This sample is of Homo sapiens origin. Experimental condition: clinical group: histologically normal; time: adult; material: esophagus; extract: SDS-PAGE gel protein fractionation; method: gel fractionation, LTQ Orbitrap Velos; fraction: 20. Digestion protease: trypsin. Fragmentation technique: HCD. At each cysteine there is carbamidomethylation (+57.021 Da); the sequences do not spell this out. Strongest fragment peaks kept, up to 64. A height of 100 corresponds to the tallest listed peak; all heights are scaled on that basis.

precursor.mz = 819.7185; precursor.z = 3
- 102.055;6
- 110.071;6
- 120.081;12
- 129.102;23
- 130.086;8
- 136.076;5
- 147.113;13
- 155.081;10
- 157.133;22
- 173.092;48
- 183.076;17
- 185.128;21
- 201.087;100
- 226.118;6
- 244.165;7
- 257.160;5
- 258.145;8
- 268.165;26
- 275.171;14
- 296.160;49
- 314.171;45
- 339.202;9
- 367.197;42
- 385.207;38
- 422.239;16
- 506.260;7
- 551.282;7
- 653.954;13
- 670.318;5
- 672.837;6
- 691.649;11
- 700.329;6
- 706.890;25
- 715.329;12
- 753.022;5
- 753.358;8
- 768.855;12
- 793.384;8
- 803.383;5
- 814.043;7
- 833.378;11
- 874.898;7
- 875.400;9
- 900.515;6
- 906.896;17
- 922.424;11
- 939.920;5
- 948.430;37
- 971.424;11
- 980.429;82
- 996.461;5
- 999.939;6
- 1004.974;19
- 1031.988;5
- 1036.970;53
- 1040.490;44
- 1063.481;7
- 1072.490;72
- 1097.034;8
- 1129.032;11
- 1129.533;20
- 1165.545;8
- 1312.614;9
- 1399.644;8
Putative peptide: EAIAIFM(+15.99)EHSFKDENQEFQK
Probability correct: 99%
PTMs: oxidation on M7
Molecular formula: C109H161N27O36S
Calculated mass: 2456.1318 Da
Mass error: +0.8 ppm
Intensity explained: 86%
Protein match: Guanylate-binding protein 6 (GBP6, Q6ZN66)
Residues: 362-381
Observed mass: 2456.134 Da
Residues the ladder does not order: E1-A2, K12-D13, N15-Q16
Labelled peaks:
- 147.11: y1 +K
- 275.17: y2 +Q
- 422.24: y3 +F
- 551.28: y4 +E
- 793.38: y6 +NQ
- 922.42: y7 +E
- 1165.55: y9 +KD
- 1312.61: y10 +F
- 1399.64: y11 +S
- 700.33: y11^2
- 768.86: y12^2 +H
- 833.38: y13^2 +E
- 906.90: y14^2 +M(+15.99)
- 980.43: y15^2 +F
- 1036.97: y16^2 +I
- 1072.49: y17^2 +A
- 715.33: y17^3
- 1129.03: y18^2 +I
- 753.02: y18^3
- 201.09: b2 +EA
- 314.17: b3 +I
- 385.21: b4 +A
- 129.10: y1-H2O
- 130.09: y1-NH3
- 257.16: y2-H2O
- 258.15: y2-NH3
- 874.90: y14-CH4SO^2
- 948.43: y15-CH4SO^2
- 971.42: y15-H2O^2
- 1004.97: y16-CH4SO^2
- 1063.48: y17-H2O^2
- 1097.03: y18-CH4SO^2
- 183.08: b2-H2O
- 296.16: b3-H2O
- 367.20: b4-H2O
- 1040.49: b9-H2O
- 102.06: a1
- 173.09: a2
- 814.04: precursor-NH3^3
- 157.13: internal AI-CO
- 185.13: internal AI
- 110.07: imm(H)
- 120.08: imm(F)
- 753.36: y18^3 iso1
- 875.40: y14-CH4SO^2 iso1
- 1129.53: y18^2 iso1